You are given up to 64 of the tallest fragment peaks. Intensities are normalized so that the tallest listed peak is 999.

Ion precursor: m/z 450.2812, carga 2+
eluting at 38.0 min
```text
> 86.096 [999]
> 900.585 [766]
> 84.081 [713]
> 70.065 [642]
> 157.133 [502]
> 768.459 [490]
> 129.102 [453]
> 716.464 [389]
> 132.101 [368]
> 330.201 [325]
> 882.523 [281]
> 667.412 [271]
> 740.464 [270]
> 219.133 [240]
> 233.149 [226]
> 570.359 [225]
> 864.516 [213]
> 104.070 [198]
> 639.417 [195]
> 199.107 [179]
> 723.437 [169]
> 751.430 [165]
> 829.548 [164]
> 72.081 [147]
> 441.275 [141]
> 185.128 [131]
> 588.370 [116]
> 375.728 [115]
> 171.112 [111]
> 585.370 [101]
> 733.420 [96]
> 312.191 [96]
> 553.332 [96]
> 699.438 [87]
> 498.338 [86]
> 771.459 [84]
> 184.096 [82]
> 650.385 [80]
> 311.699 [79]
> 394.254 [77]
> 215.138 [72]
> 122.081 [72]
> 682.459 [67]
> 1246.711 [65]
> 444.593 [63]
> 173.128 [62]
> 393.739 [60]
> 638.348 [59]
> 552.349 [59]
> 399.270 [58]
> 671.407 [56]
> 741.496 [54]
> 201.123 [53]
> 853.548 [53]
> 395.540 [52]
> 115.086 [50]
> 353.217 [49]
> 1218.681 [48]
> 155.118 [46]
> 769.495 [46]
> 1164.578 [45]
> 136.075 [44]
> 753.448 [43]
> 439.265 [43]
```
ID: KAKELPTL (95%)
Chemical formula: C41H74N10O12
Theoretical neutral mass: 898.5488 Da
Precursor mass error: -1.0 ppm
Explained intensity: 50%
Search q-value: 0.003
Precursor neutral mass: 898.548 Da
Assigned peaks:
132.10	y(1)
233.15	y(2)
330.20	y(3)
771.46	y(7)
570.36	b(5)
667.41	b(6)
768.46	b(7)
215.14	y(2)-H2O
312.19	y(3)-H2O
753.45	y(7)-H2O
439.27	b(4)-H2O
552.35	b(5)-H2O
553.33	b(5)-NH3
650.39	b(6)-NH3
751.43	b(7)-NH3
375.73	b(7)-H2O²⁺
639.42	a(6)
740.46	a(7)
441.28	precursor-H2O²⁺
70.07	immonium P
84.08	immonium K-NH3
86.10	immonium L/I

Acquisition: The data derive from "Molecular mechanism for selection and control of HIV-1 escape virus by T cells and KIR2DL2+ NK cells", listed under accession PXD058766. Species in the dataset: Homo sapiens and Human immunodeficiency virus 1. Recorded for this sample: strain: CD4.221-C*12:02; material: B lymphoblastoid cells; treatment: HIV-1 NL4-3 infection; genotype: virus wild type; time: 3 days post infection; extract: HLA class I peptides (W6/32 immunoprecipitation); fraction: even fraction pool. Data were acquired on peptides that had not been treated with a protease. Mass spectrometer: Q Exactive HF.